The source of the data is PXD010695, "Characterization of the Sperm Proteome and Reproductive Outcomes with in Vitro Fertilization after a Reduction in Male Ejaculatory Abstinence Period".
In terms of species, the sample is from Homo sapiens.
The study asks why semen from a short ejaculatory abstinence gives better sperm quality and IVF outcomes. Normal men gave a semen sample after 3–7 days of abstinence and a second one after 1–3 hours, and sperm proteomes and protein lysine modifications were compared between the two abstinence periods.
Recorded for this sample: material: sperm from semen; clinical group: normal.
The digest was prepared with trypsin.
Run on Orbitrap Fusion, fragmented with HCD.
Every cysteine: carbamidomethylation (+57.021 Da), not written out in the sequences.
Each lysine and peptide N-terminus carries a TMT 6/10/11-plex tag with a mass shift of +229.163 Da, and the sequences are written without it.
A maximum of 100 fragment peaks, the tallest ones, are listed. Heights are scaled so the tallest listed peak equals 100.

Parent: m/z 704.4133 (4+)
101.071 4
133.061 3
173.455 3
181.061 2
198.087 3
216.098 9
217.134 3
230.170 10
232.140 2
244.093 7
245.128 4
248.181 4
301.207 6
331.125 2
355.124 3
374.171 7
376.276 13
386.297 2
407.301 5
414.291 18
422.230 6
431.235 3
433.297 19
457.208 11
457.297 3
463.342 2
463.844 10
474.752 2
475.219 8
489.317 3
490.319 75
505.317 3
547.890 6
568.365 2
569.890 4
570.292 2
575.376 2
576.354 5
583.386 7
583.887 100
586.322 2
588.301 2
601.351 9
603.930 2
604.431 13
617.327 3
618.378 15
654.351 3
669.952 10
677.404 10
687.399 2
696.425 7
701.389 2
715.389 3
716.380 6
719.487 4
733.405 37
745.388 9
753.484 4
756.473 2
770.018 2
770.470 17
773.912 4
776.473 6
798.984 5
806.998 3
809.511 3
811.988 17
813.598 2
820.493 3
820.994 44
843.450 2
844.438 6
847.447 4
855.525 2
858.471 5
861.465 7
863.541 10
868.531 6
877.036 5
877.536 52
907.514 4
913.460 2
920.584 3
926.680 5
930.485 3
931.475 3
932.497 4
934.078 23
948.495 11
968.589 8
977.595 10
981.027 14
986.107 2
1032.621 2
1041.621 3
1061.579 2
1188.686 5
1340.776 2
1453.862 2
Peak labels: 101.071 [imm Q], 198.087 [internal-SQ-H2O], 216.098 [internal-SQ], 217.134 [internal-PF-CO], 230.170 [cleaved tag], 244.093 [internal-QN[+0.9840]], 245.128 [internal-PF], 301.207 [b1], 331.125 [internal-SQN[+0.9840]], 374.171 [internal-PFE], 376.276 [y1], 386.297 [a2], 414.291 [b2], 431.235 [y6^2], 433.297 [y2], 474.752 [y7^2], 475.219 [internal-PFET], 490.319 [y3], 568.365 [b4], 575.376 [b7-NH3^2], 583.887 [b7^2], 588.301 [internal-PFETL], 601.351 [y4-NH3], 618.378 [y4], 696.425 [b5], 701.389 [internal-PFETLL], 716.380 [y5-NH3], 733.405 [y5], 753.484 [internal-PGQLK], 770.470 [b10^2], 809.511 [b6], 811.988 [b11-H2O^2], 820.994 [b11^2], 844.438 [y6-NH3], 861.465 [y6], 868.531 [b12-H2O^2], 877.536 [b12^2], 930.485 [y7-H2O], 931.475 [y7-NH3], 934.078 [b13^2], 948.495 [y7], 968.589 [b14-H2O^2], 977.595 [b14^2], 1032.621 [b15-H2O^2], 1041.621 [b15^2], 1061.579 [y8]
First choice: ALPGQLKPFETLLSQN[+0.9840]QGGK 0.98
Mods: deamidation on N16; Error: -0.7 ppm; Matched intensity: 71%; Bond coverage: 16 of 19; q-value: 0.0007; Source protein: Glutathione S-transferase P (GSTP1, P09211); Protein's organism: Homo sapiens; Measured neutral mass: 2813.624 Da; Residues the ladder does not order: P3-G4, P8-E10